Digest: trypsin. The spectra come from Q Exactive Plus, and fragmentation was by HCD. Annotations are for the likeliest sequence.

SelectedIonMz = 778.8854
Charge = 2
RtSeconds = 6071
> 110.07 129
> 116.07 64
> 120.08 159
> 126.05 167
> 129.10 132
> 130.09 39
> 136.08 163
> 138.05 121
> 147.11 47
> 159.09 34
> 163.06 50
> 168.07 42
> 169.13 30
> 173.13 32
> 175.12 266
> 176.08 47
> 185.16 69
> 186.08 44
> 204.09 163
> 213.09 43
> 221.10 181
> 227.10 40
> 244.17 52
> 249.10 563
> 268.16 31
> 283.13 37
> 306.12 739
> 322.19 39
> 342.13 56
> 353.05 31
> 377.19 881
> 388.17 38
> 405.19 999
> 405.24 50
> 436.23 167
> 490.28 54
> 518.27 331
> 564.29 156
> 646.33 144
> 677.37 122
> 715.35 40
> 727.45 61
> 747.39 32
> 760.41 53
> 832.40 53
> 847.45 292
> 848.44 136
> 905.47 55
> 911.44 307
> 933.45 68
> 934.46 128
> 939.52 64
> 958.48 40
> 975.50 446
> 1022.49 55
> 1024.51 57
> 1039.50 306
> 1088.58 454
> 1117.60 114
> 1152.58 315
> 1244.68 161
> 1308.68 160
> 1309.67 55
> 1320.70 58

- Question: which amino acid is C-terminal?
  Arginine, R.

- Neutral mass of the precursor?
  (m/z − 1.00728) × 2 = 1555.756 Da.

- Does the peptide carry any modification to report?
  Yes. Modification list: cyclisation to pyroglutamate on the N-terminus and oxidation on M8.

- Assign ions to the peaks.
  m/z 110.07: immonium H
m/z 120.08: immonium F
m/z 175.12: y1
m/z 221.10: a2
m/z 249.10: b2
m/z 306.12: b3
m/z 322.19: y2
m/z 377.19: a4
m/z 388.17: b4-NH3
m/z 405.19: b4
m/z 436.23: y3
m/z 490.28: a5
m/z 518.27: b5
m/z 564.29: y4
m/z 646.33: b6
m/z 677.37: y5
m/z 715.35: b7-H2O
m/z 760.41: y6-CH4SO
m/z 911.44: y7
m/z 975.50: y8-CH4SO
m/z 1039.50: y8
m/z 1088.58: y9-CH4SO
m/z 1152.58: y9
m/z 1244.68: y11-CH4SO
m/z 1308.68: y11

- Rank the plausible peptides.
  [Gln->pyro-Glu]-QHGVLQSM[Oxidation]LQNFR
Confidence in the match: firm, 99%
Close rivals: none close

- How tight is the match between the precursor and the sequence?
  Calculated m/z: 778.8855; error: -0.2 ppm.